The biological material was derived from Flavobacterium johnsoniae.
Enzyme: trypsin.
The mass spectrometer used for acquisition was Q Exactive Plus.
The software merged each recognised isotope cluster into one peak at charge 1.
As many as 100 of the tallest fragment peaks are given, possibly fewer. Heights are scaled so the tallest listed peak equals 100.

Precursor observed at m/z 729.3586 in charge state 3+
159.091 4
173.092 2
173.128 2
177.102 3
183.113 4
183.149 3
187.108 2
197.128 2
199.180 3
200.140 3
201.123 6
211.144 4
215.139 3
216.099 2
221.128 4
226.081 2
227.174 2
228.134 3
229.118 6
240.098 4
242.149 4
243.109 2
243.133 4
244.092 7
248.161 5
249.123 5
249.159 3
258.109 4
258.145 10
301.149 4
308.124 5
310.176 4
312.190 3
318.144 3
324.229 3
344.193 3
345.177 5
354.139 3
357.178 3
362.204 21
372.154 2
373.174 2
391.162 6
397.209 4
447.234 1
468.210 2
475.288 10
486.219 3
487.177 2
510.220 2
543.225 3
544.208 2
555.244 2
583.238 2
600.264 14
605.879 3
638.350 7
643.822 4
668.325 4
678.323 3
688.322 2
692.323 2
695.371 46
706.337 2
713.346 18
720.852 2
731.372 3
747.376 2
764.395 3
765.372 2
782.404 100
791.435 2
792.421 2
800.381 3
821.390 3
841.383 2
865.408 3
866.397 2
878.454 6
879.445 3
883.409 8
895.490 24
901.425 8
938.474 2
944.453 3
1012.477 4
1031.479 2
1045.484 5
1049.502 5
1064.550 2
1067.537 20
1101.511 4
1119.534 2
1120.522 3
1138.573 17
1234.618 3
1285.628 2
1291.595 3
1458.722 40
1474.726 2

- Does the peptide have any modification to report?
  Affirmative: carbamidomethylation on D11.

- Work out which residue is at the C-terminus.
  K, that is, lysine.

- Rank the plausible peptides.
  LDEQNISTFAD[Carbamidomethyl]LSGYINTK - probable, 90%

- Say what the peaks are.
  y7 782.404 | y6 695.371 | y8 895.490 | y3 362.204 | y9 1067.537 | b6 713.346 | y10 1138.573 | b5 600.264 | int. LSG 258.145 | y4 475.288 | b8 901.425 | b8-H2O 883.409 | int. AD[Carbamidomethyl] 244.092 | y5 638.350 | int. FAD[Carbamidomethyl] 391.162 | y8-NH3 878.454 | a2 201.123 | b2 229.118 | y3-NH3 345.177 | y2 248.161 | int. TF 249.123 | int. SGY 308.124 | b10-H2O 1101.511 | int. TF-CO 221.128 | int. EQ-H2O 240.098 | int. EQ 258.109 | int. EQN-H2O 354.139 | int. AD[Carbamidomethyl]L 357.178 | y3-H2O 344.193 | y7-H2O 764.395 | b7 800.381 | int. NI-CO 200.140 | int. NI 228.134 | b4 486.219 | int. NT 216.099 | int. QN 243.109 | int. DEQN 487.177 | b10 1119.534 | int. EQN 372.154 | y7-NH3 765.372 | b5-NH3 583.238 | b4-H2O 468.210 | int. D[Carbamidomethyl]LS 373.174 | y3-NH3^2 173.092